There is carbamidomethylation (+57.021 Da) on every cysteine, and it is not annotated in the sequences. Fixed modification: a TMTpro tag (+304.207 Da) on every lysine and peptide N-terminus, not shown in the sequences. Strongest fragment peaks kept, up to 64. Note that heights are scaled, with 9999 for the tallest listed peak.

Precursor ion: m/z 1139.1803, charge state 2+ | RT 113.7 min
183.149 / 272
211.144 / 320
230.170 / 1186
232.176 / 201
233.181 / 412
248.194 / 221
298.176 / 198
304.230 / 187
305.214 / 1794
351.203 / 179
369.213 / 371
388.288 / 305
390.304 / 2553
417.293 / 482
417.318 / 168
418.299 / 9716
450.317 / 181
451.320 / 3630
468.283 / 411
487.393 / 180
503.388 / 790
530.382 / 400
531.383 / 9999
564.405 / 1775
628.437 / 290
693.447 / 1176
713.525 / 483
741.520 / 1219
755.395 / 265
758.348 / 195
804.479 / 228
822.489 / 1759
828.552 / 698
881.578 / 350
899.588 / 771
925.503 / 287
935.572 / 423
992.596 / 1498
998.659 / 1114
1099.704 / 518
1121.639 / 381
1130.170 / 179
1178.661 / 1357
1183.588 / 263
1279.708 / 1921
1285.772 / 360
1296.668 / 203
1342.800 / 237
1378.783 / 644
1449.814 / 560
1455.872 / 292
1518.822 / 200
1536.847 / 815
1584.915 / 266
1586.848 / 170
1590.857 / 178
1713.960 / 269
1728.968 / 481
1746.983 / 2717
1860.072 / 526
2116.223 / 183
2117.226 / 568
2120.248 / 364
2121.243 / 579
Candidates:
- IIPISAVTGEGIEELK (prob. 0.99)
Mass error: -1.2 ppm
Bond coverage: 15 of 15
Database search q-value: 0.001
Species: Homo sapiens
Precursor neutral mass: 2276.346 Da
Peak assignments: 531.383 b2, 418.299 b1, 451.320 y1, 1746.983 y14, 390.304 a1, 1279.708 y9, 305.214 intact tag, 564.405 y2, 822.489 y4, 992.596 y6, 1178.661 y8, 741.520 b4, 693.447 y3, 998.659 b7, 1536.847 y12, 503.388 a2, 899.588 b6, 828.552 b5, 1378.783 y10, 1449.814 y11, 1860.072 y15, 1099.704 b8, 713.525 a4, 1728.968 y14-H2O, 935.572 y5, 468.283 int PISAV, 1121.639 y7, 369.213 int PISA, 1285.772 b10, 881.578 b6-H2O, 211.144 int IP, 1455.872 b12, 628.437 b3, 183.149 int IP-CO, 1713.960 b14, 1584.915 b13, 1342.800 b11, 804.479 y4-H2O, 1518.822 y12-H2O, 298.176 int PIS, 1130.170 p-H2O^2+

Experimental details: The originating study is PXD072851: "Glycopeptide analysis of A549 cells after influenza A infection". Sample details: organism: Homo sapiens; influenza A virus; strain: A549; material: cells; fraction: F13. Proteolysis was carried out with trypsin. Fragmentation by HCD.